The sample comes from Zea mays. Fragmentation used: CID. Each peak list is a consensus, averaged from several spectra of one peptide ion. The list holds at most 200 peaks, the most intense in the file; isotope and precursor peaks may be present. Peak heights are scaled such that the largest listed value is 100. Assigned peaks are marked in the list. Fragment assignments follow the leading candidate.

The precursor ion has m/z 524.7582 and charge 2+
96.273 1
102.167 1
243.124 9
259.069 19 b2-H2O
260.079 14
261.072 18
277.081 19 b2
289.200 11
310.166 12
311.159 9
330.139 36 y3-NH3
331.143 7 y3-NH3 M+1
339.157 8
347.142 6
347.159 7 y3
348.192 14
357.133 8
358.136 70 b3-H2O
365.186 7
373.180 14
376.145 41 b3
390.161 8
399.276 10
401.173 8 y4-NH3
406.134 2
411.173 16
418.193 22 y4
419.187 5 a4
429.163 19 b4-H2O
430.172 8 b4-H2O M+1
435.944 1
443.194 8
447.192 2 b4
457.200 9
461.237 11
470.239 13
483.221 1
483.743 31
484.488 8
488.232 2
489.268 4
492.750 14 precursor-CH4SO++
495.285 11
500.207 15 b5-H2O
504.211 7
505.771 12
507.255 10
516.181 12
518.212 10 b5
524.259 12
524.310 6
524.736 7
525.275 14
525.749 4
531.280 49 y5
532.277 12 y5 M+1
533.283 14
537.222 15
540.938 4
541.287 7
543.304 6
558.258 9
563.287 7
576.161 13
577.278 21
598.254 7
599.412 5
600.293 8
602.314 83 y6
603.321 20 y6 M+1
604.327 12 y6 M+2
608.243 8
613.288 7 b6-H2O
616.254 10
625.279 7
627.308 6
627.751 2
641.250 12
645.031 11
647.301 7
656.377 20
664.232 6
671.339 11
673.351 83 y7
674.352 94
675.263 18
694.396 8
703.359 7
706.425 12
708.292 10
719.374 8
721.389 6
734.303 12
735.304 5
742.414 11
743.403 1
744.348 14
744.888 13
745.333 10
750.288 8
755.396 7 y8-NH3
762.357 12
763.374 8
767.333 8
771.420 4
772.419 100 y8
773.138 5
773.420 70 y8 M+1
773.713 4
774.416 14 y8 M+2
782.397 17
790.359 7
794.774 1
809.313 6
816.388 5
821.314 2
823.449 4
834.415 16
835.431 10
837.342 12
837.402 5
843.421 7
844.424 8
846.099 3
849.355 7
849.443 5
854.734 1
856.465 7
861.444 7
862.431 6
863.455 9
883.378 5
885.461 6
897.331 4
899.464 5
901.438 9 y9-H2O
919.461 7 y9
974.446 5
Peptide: EM[Oxidation]VAALADGR
Assignment confidence: 99%
Calculated monoisotopic mass: 1047.5019 Da
Cleavages seen: 7 of 9
Residues the ladder does not order: D8-R10